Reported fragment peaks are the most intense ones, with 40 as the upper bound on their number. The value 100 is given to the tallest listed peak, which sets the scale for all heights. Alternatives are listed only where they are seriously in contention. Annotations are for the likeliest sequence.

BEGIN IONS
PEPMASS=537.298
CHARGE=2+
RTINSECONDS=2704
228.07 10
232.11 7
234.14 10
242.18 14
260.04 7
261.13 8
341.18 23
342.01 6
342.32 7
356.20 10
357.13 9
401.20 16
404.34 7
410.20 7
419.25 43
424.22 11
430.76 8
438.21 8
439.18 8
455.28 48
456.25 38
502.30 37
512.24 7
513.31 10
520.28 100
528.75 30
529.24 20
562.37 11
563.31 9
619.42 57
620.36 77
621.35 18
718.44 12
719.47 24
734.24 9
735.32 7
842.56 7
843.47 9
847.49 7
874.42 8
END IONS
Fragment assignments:
ion	m/z
b3	228.07
y2	234.14
b4	356.20
y4	404.34
y9^2+	424.22
b5-NH3	438.21
b5	455.28
b6	512.24
y6	562.37
y7	619.42
y8	718.44
Best match: GGIQVGGTGLSK
Match confidence: 99%
Formula: C45H80N14O16
Calculated mass: 1072.5877 Da
Backbone bonds with an ion: 6 of 11
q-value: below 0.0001
Source protein: W2 domain-containing protein (AB1Y20_014881, A0AB34JYS4)
Organism: Prymnesium parvum
Order not fixed by the main ion series: G1-I3, G7-T8, G9-L10, S11-K12

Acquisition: The sample comes from Prymnesium parvum. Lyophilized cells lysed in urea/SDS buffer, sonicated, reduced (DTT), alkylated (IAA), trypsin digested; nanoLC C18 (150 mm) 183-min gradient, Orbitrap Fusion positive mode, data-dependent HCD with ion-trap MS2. Conditions of this sample: strain: 12B1; material: lyophilized cell pellet; extract: tryptic peptides (urea/SDS lysate). Digestion protease: trypsin. Precursors were fragmented using CID; instrument: Orbitrap Fusion. Fragment tolerance: 0.5 m/z.